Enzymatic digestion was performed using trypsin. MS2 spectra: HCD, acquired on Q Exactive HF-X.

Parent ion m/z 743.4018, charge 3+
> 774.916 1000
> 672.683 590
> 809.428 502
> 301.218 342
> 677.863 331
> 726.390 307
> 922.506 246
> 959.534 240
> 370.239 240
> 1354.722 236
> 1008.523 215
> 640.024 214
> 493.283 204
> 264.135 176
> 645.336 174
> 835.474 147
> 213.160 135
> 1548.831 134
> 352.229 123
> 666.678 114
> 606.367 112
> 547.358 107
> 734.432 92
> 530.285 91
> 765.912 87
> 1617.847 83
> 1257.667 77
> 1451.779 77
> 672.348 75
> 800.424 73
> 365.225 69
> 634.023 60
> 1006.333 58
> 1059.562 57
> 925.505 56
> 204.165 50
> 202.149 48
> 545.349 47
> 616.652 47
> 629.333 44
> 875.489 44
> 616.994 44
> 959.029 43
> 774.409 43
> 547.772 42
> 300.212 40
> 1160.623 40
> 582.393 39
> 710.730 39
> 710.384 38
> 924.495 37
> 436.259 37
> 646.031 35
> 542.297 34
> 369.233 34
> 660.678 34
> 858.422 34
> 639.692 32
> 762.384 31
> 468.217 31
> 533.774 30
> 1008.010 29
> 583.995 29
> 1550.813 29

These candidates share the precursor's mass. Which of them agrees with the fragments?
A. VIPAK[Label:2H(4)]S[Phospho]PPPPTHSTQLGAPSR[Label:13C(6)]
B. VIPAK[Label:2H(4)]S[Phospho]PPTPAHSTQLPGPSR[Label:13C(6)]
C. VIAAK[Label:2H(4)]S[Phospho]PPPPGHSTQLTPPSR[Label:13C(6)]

A, namely VIPAK[Label:2H(4)]S[Phospho]PPPPTHSTQLGAPSR[Label:13C(6)]. b and y ions with a match: 21 for A, 10 for B and 3 for C.

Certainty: 99%
Ion assignments:
- 365.23: y3
- 436.26: y4
- 493.28: y5
- 606.37: y6
- 734.43: y7
- 835.47: y8
- 922.51: y9
- 1059.56: y10
- 530.29: y10^2
- 1160.62: y11
- 1257.67: y12
- 629.33: y12^2
- 1354.72: y13
- 677.86: y13^2
- 1451.78: y14
- 726.39: y14^2
- 1548.83: y15
- 774.92: y15^2
- 858.42: y16^2
- 1008.52: y19^2
- 672.68: y19^3
- 213.16: b2
- 765.91: y15-H2O^2
- 1617.85: y16-H3PO4
- 809.43: y16-H3PO4^2
- 875.49: y17-H3PO4^2
- 959.53: y19-H3PO4^2
- 582.39: b6-H3PO4
- 645.34: b12-NH3^2
- 204.17: internal AK[Label:2H(4)]
- 301.22: internal PAK[Label:2H(4)]
- 468.22: internal PAK[Label:2H(4)]S[Phospho]